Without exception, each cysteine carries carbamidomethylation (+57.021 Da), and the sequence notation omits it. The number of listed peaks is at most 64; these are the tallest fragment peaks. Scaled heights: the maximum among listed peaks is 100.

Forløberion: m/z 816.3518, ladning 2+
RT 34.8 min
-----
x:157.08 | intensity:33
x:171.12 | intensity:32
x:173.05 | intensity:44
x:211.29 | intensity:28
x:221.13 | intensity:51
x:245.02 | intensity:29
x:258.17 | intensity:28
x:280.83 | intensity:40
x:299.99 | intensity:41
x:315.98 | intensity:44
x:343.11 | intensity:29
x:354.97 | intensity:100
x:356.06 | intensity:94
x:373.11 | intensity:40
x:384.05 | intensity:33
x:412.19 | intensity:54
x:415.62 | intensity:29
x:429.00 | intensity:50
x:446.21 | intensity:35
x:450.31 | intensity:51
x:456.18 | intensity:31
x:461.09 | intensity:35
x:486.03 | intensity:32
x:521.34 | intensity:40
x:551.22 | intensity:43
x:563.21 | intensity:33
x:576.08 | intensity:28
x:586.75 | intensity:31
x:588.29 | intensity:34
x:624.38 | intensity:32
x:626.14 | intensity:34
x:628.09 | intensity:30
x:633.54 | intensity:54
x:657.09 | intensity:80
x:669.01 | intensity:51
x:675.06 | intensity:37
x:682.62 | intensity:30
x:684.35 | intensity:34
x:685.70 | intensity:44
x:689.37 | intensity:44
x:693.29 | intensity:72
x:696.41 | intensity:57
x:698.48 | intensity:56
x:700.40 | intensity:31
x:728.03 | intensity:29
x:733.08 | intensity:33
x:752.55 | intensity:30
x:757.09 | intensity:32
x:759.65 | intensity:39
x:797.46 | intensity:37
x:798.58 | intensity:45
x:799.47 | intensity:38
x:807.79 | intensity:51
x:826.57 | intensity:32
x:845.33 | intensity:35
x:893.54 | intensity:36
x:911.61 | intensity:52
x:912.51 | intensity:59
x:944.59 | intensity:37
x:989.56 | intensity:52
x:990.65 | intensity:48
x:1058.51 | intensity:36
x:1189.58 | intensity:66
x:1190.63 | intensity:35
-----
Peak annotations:
  173.05 a(2)
  450.31 y(4)
  696.41 y(6)
  797.46 y(7)
  807.79 precursor-H2O++
  911.61 y(8)
  1058.51 y(9)
Matches:
#1 ISDEEM(ox)NTVM(ox)TAMK, probability 80%
#2 ISDEEM(ox)NTVMTAM(ox)K, probability 10%
Too few site-determining ions to place the modification firmly.
Precursor neutral mass: 1630.689 Da

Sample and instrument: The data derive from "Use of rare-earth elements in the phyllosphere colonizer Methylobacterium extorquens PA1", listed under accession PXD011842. Sample: Methylorubrum extorquens PA1. Sample details: strain: PA1; material: bacterial cells; setting: in planta (Arabidopsis thaliana phyllosphere). The enzyme used for digestion was trypsin. The spectra come from Orbitrap Fusion, and fragmentation was by HCD. The fragment scans are low resolution (about ±0.5 m/z).